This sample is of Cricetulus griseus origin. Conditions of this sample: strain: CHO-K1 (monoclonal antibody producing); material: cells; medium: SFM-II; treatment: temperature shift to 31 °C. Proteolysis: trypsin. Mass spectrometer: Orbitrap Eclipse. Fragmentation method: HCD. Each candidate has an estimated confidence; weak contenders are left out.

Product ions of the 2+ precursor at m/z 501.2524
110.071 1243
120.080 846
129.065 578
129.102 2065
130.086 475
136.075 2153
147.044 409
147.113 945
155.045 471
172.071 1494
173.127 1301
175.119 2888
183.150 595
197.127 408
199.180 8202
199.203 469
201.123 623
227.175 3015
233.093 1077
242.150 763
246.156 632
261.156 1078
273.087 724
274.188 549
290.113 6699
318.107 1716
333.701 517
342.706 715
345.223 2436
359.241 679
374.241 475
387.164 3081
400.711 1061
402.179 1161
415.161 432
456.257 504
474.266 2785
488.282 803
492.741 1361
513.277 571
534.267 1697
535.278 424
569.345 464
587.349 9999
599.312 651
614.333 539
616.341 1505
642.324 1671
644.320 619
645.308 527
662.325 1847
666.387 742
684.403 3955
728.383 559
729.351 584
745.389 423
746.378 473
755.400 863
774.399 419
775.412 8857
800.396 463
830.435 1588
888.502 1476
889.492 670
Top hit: GNENVEALR
Confidence in the match: 0.98
Precursor error: -3.5 ppm; Matched intensity: 23%; Bond coverage: 5 of 8; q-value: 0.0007; Measured neutral mass: 1000.490 Da; Order not fixed by the main ion series: G1-N2, E3-N4, A7-L8
Fragment ions: y(1) +R 175.12, y(3) +AL 359.24, y(4) +E 488.28, y(5) +V 587.35, y(7) +EN 830.44, b(2) +GN 172.07, b(4) +EN 415.16, y(5)-H2O 569.35, b(2)-NH3 155.05, a(4) 387.16, prec-NH3++ 492.74
Likely also present: IILQC[+57.0215]LNK/2 at m/z 501.29, with y(1) 147.11, b(2) 227.18, y(2) 261.16, y(3) 374.24, y(4) 534.27, y(5) 662.33, y(6) 775.41